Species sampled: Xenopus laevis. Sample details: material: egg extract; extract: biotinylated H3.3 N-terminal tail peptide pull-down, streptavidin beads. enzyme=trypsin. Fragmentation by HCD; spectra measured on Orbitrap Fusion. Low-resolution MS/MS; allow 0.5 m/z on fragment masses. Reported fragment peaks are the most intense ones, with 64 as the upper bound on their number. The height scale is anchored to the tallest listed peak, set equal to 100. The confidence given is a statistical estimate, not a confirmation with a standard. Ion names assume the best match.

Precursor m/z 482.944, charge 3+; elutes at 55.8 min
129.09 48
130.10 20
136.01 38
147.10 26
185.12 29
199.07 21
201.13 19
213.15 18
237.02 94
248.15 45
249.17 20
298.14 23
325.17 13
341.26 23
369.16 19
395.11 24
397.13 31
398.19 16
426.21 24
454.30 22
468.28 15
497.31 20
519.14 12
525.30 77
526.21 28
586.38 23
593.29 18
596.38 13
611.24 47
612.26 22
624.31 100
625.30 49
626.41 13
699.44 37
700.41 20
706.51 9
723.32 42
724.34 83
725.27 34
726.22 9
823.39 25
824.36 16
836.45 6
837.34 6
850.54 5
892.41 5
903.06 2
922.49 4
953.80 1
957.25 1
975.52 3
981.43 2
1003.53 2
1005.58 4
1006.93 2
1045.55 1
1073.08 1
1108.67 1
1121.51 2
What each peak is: [(147.10, "y1+"), (248.15, "y2+"), (395.11, "y3+"), (611.24, "y5+"), (724.34, "y6+"), (823.39, "y7+"), (922.49, "y8+"), (426.21, "b4+"), (525.30, "b5+"), (624.31, "b6+"), (723.32, "b7+"), (836.45, "b8+"), (129.09, "y1-H2O+"), (593.29, "y5-H2O+"), (497.31, "a5+"), (526.21, "b5+ isotope"), (612.26, "y5+ isotope"), (625.30, "b6+ isotope"), (725.27, "y6+ isotope"), (824.36, "y7+ isotope")]
Best hit: KPEAVVVLESFTK
Posterior probability: 99%
Could also be: none found
Mods: none
Molecular formula: C67H111N15O20
Calculated monoisotopic mass: 1445.8130 Da
Explained intensity: 55%
Bonds covered: 8 of 12
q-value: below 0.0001